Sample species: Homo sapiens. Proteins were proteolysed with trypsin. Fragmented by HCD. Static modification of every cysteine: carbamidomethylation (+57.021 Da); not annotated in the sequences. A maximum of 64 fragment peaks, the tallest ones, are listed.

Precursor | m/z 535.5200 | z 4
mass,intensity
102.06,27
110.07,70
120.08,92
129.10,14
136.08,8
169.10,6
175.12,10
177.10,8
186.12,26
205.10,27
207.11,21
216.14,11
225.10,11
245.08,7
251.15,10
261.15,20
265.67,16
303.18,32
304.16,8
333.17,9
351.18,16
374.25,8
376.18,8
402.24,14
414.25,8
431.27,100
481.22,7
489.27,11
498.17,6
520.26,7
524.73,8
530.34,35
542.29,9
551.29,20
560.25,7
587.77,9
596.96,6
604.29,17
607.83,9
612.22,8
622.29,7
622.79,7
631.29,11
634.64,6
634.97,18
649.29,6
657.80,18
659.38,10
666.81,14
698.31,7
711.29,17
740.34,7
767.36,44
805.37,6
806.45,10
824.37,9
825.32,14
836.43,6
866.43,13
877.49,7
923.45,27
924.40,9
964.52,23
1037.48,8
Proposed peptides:
#1 NVHMNDNVLHSAFEVGARK selected as M+1 (90%)
Modifications: none; Formula: C91H144N30O28S; Theoretical neutral mass: 2137.0487 Da; Residues whose order the peaks leave open: N1-H3, M4-D6, A17-K19
Marked peaks: 431.27 (y4), 120.08 (imm(F)), 110.07 (imm(H)), 530.34 (y5), 102.06 (imm(E)), 186.12 (a2), 964.52 (y9), 551.29 (y10++), 657.80 (b12-H2O++), 711.29 (b6), 351.18 (b3), 265.67 (y5++), 666.81 (b12++), 825.32 (b7), 129.10 (y1-H2O), 225.10 (internal HS), 631.29 (b11++), 216.14 (y4++), 251.15 (internal LH), 659.38 (y6), 806.45 (y7), 607.83 (y11++), 924.40 (b8), 542.29 (y10-H2O++), 587.77 (b10++), 333.17 (b3-H2O), 414.25 (y4-NH3), 1037.48 (b9), 374.25 (y3), 740.34 (b13++), 877.49 (y8), 622.79 (b11-H2O++ M+1), 622.29 (b11-H2O++), 498.17 (internal HMND)